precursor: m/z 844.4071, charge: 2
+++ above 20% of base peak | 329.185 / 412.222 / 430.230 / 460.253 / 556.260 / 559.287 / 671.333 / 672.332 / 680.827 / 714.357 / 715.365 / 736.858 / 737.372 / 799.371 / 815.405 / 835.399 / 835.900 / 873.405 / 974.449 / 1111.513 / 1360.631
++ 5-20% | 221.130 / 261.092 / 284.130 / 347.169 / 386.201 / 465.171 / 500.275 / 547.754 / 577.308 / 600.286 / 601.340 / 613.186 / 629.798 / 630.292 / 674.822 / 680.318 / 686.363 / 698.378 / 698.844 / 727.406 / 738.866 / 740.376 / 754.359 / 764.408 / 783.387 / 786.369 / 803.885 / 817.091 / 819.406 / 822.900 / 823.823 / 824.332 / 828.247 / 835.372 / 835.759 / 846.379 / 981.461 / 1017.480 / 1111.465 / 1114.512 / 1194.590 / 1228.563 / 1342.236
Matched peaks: {"b3": 329.185, "y3": 347.169, "b4-H2O": 412.222, "b4": 430.230, "y4": 460.253, "y10-NH3++": 547.754, "y10++": 556.260, "b5-H2O": 559.287, "b5": 577.308, "y11++": 629.798, "b12++": 671.333, "y6": 672.332, "y12++": 680.318, "a6": 686.363, "b6": 714.357, "y13++": 736.858, "y7": 786.369, "b7": 815.405, "prec-H2O++": 835.399, "prec-NH3++": 835.900, "y8": 873.405, "y9": 974.449, "y10": 1111.513, "b11": 1228.563}
Suggested sequence: TNITFHTSNPDLDGR
Match confidence: 99%
Modifications: none
Calculated monoisotopic mass: 1686.7962 Da
Mass error: +2.1 ppm
Explained intensity: 59%
Bonds covered: 10 of 14
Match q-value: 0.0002
Measured neutral mass: 1686.800 Da
Order not fixed by the main ion series: T1-N2, P10-D11, D13-R15

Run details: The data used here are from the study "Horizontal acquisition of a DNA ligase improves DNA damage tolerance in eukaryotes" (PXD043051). The sample material stems from Adineta vaga. Conditions of this sample: material: whole animal soluble protein extract. Protease for the digest: trypsin. Acquired on timsTOF Pro.